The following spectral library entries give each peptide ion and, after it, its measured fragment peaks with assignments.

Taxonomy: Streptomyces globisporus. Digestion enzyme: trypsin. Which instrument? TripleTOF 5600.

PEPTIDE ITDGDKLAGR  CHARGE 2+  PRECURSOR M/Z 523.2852
86.10	18	immonium L/I
129.10	10	?
136.07	4	?
136.08	5	?
147.11	9	?
175.12	5	y1
187.14	5	?
187.15	9	?
201.03	3	?
201.04	7	?
203.07	8	?
203.13	6	?
210.02	61	?
212.02	6	?
215.14	7	?
218.15	5	?
229.12	4	?
283.24	4	?
303.17	10	y3
306.14	3	?
306.15	4	?
358.69	4	?
358.72	3	?
377.19	4	?
381.22	3	?
381.23	4	?
385.00	4	?
416.22	7	y8++
416.23	4	?
416.26	7	?
416.26	4	y4
416.28	4	?
421.02	100	?
451.20	4	?
466.73	10	?
466.75	15	?
466.77	7	?
480.24	4	?
480.27	5	?
480.29	9	?
499.33	4	?
514.27	5	prec-H2O++
521.63	5	?
544.35	9	y5
544.37	6	?
716.40	3	?
716.41	6	y7
831.42	17	y8
831.45	7	?
831.46	5	?
831.46	7	?
831.47	5	?
831.49	3	?
914.45	4	?
932.44	4	?
932.45	4	?
932.46	4	?
932.48	4	y9
932.50	5	?
932.54	5	?
942.47	4	?
1002.54	4	?
1027.57	5	?
1027.59	4	?
Estimated confidence: high, 99%

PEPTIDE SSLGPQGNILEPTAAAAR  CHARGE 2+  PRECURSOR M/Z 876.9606
70.07	6	immonium P
86.10	17	immonium L/I
175.12	13	y1
175.13	9	?
226.12	17	?
270.15	8	b3-H2O
283.14	12	internal-GPQ
283.15	7	?
388.24	6	?
397.17	8	?
459.27	8	y5
510.27	10	internal-PQGNI
533.22	7	?
550.25	12	?
550.27	13	?
567.28	6	?
567.30	6	?
657.34	41	?
657.35	59	?
657.37	100	y7
657.40	28	?
696.34	6	?
704.87	26	y14++
704.90	16	?
733.38	10	?
733.40	18	y15++
733.42	8	?
786.39	44	?
786.41	35	y8
786.42	25	?
786.44	18	?
789.94	7	y16++
809.42	6	?
854.43	8	b9
899.45	22	?
899.47	84	?
899.49	96	y9
899.53	28	?
909.46	7	?
1012.55	19	?
1012.57	20	?
1012.59	19	y10
1012.61	25	?
1078.57	6	b11-H2O
1126.58	14	?
1126.60	16	?
1126.62	11	y11
1126.65	13	?
1183.61	50	?
1183.64	56	y12
1183.67	29	?
1183.70	13	?
1294.62	6	?
1311.70	7	y13
1408.70	12	?
1408.75	9	y14
1408.77	11	?
1408.80	8	?
1447.64	8	?
1465.72	6	?
1465.76	6	y15
1465.80	10	?
1465.83	9	?
1734.93	9	?
Estimated confidence: high, 99%

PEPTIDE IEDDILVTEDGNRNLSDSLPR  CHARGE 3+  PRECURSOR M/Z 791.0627
86.10	100	immonium L/I
175.12	22	y1
201.12	14	internal-VT
203.11	15	?
215.14	61	a2
215.15	19	?
243.13	38	b2
243.14	13	?
255.14	22	y2-NH3
255.15	13	?
257.14	12	?
272.17	11	y2
285.16	10	y5-H2O++
342.09	12	?
344.14	10	internal-DDI
360.11	20	?
472.28	46	y4
472.30	44	?
473.17	17	?
473.18	27	b4
473.20	25	?
558.29	11	?
586.27	22	b5
586.29	13	?
614.82	51	y11++
614.84	23	?
672.35	13	?
674.36	10	?
736.85	11	y13++
757.35	11	?
787.37	22	?
787.38	39	y14++
787.40	30	?
787.41	23	?
787.43	14	y7
836.90	45	?
836.92	64	y15++
836.94	24	?
893.43	38	?
893.45	81	?
893.46	64	y16++
893.48	68	?
893.50	22	?
901.49	13	?
945.42	15	?
949.99	16	y17++
950.01	18	?
1007.49	10	?
1007.52	19	y18++
1065.01	66	?
1065.04	67	y19++
1065.07	17	?
1065.52	11	?
1129.52	22	?
1129.55	44	y20++
1129.57	28	?
1314.60	13	b12
1343.65	11	y12
1573.67	12	?
1672.74	17	?
1785.80	11	?
2013.11	17	?
2369.20	12	?
2369.89	14	?
Estimated confidence: high, 99%

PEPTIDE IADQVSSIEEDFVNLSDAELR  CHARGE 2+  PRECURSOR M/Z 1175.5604
86.10	70	immonium L/I
110.07	21	?
120.08	21	immonium F
157.14	29	?
167.09	17	?
175.12	57	y1
185.12	39	?
185.13	41	?
187.07	23	?
200.14	27	?
201.12	28	?
244.10	72	?
244.10	21	?
271.17	22	y2-NH3
288.20	76	y2
300.15	23	b3
300.17	18	?
315.13	55	internal-ADQ
315.14	35	?
317.18	25	?
317.19	20	?
343.16	20	?
414.20	40	?
428.21	41	b4
428.23	26	?
482.27	21	?
487.16	25	?
488.26	21	?
488.28	100	y4
488.29	53	?
488.31	34	?
499.28	27	?
499.30	18	?
501.24	16	?
527.28	32	b5
527.30	16	?
552.25	16	?
683.34	15	b7-H2O
690.32	32	?
690.34	22	?
690.35	28	y6
690.36	16	?
803.46	17	?
917.45	47	?
917.47	62	y8
917.51	17	?
1016.51	17	?
1016.52	22	y9
1053.52	15	?
1163.56	42	?
1163.59	55	?
1163.61	44	y10
1163.63	50	?
1163.66	25	?
1278.59	25	?
1278.62	45	y11
1278.65	29	?
1407.61	26	?
1407.64	35	?
1407.66	19	?
1407.67	20	y12
1407.69	17	?
1407.70	22	?
2349.17	20	?
Estimated confidence: high, 99%

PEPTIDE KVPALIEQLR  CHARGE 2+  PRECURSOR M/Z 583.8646
70.07	12	immonium P
72.08	7	immonium V
84.08	21	immonium K-NH3
86.10	32	immonium L/I
110.07	7	?
128.11	5	?
129.10	82	?
141.11	7	?
169.09	9	?
169.10	25	?
173.13	86	?
174.14	5	?
183.15	7	?
185.17	5	?
201.12	30	?
213.16	5	?
228.17	9	b2
228.18	6	?
239.15	7	?
257.23	6	?
282.17	8	?
282.19	7	?
342.20	5	?
349.23	7	?
416.27	5	y3
470.27	25	?
470.29	42	y8++
477.22	4	?
545.29	7	?
545.30	10	y4
545.32	6	?
611.36	5	?
658.37	7	?
658.39	14	y5
658.40	12	?
658.42	4	?
712.40	7	?
771.45	15	?
771.48	16	y6
771.49	7	?
771.50	7	?
794.44	5	?
794.45	5	?
825.48	5	y7-NH3
842.48	10	?
842.49	8	?
842.52	14	y7
939.53	80	?
939.55	100	?
939.57	97	y8
939.59	42	?
939.61	22	?
965.50	18	?
965.53	7	?
966.44	7	?
966.47	28	?
966.49	29	?
966.50	35	?
1038.64	9	y9
1330.66	5	?
1413.57	6	?
1431.65	7	?
1431.72	5	?
1698.84	7	?
Estimated confidence: high, 99%